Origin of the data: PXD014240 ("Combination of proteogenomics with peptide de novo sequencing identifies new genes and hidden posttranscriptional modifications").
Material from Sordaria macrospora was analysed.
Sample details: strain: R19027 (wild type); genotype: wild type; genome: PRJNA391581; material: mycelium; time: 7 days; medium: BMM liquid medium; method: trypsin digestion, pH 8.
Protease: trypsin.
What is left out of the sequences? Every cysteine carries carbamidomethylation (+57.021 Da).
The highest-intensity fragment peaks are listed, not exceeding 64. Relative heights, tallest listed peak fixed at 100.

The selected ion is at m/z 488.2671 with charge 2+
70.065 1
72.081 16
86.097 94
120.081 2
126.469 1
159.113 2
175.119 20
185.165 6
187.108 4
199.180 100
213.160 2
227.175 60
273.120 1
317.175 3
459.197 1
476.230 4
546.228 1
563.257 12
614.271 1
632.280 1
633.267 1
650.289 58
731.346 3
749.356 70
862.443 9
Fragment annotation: 175.119 -> y1 +R, 476.230 -> y3 +WD, 563.257 -> y4 +S, 650.289 -> y5 +S, 749.356 -> y6 +V, 862.443 -> y7 +L, 227.175 -> b2 +LL, 273.120 -> y2-NH3, 459.197 -> y3-NH3, 546.228 -> y4-NH3, 632.280 -> y5-H2O, 633.267 -> y5-NH3, 731.346 -> y6-H2O, 199.180 -> a2, 159.113 -> VS-CO internal, 185.165 -> LV-CO internal, 187.108 -> VS internal, 213.160 -> LV internal, 72.081 -> immonium V, 86.097 -> immonium L/I
Proposed peptide: LLVSSWDR - 99%
Mods: none | Calculated monoisotopic mass: 974.5185 Da | Mass error: +1.1 ppm | Protein's organism: Sordaria macrospora | Precursor neutral mass: 974.520 Da | Residues whose order the peaks leave open: W6-D7